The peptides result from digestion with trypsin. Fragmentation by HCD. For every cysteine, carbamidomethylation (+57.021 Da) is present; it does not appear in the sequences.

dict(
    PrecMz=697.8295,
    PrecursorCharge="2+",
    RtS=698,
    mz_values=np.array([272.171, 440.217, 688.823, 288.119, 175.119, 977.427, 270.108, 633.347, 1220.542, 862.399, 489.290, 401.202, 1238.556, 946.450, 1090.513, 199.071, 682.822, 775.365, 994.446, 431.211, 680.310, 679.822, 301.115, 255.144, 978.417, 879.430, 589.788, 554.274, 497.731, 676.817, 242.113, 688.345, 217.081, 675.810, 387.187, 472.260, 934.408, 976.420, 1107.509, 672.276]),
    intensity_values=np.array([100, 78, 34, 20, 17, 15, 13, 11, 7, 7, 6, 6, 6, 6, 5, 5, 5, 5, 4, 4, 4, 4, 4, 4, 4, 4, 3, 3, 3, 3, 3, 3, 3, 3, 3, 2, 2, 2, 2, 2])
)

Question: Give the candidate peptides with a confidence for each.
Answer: (ac)-SSALDSSSETGRR (99%)

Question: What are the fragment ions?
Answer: 440.217 y_8^2, 688.823 parent-H2O^2, 288.119 b_3, 175.119 y_1, 977.427 y_9-NH3, 270.108 b_3-H2O, 1220.542 b_12, 862.399 y_8-NH3, 489.290 y_4, 401.202 b_4, 1090.513 y_10-NH3, 199.071 b_2-H2O, 775.365 y_7-NH3, 994.446 y_9, 431.211 y_8-H2O^2, 879.430 y_8, 589.788 y_11^2, 554.274 y_10^2, 497.731 y_9^2, 688.345 y_6-NH3, 217.081 b_2, 387.187 int. SALD, 472.260 y_4-NH3, 672.276 b_7-H2O

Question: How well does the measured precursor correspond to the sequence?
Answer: Against the calculated m/z of 697.8290, the error is +0.8 ppm.

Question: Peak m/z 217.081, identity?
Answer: m/z: 217.081 | Ion: b_2 | Description: the first 2 residues (SS), charge 1+

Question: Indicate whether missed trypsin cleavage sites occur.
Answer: missed=1; after R12.

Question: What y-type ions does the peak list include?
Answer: y1, y4, y8, y9, y10 and y11.